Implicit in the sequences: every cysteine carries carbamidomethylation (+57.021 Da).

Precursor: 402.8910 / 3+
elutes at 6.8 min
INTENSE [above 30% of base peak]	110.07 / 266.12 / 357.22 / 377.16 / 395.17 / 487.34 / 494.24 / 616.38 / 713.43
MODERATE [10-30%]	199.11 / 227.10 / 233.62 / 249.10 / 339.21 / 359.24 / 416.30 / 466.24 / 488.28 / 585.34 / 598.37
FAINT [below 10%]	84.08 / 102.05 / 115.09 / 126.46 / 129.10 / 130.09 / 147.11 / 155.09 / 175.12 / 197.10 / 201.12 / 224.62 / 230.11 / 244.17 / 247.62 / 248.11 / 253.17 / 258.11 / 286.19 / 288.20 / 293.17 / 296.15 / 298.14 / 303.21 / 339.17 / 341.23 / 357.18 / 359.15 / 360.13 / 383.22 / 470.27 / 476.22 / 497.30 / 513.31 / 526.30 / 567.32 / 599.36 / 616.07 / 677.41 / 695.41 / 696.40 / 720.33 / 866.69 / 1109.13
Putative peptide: HQEVPEALRK 0.99
Modified residues: none | Chemical formula: C52H87N17O16 | Error: -0.4 ppm | Backbone bonds with an ion: 8 of 9 | Protein: Uncharacterized protein (SMACR_05977, A0A8S8ZUR8) | Taxon: Sordaria macrospora | Residues whose order the peaks leave open: H1-Q2
Peaks accounted for: b4 (494.24), b3 (395.17), y6 (713.43), y4 (487.34), y5 (616.38), b3-H2O (377.16), immonium H (110.07), b2 (266.12), y6++ (357.22), y3 (416.30), a4 (466.24), y5-H2O (598.37), int(PE) (227.10), b2-NH3 (249.10), int(PE-CO) (199.11), y4++ (244.17), immonium K-NH3 (84.08), b6 (720.33), int(QEV) (357.18), int(QE) (258.11), y1-H2O (129.10), y6-NH3 (696.40), y2 (303.21), b4-H2O (476.22), int(PEALR) (567.32), int(QEV-H2O) (339.17), y1 (147.11), b2-H2O (248.11), int(PEA) (298.14), int(ALR) (341.23), b5++ (296.15), y9-H2O++ (526.30), y1-NH3 (130.09), y6-H2O (695.41), b4++ (247.62), immonium E (102.05), y5-NH3 (599.36), y2-NH3 (286.19), int(QE-CO) (230.11)

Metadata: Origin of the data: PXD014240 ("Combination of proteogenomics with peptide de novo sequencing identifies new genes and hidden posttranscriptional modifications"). Biological source: Sordaria macrospora. The peptides result from digestion with trypsin.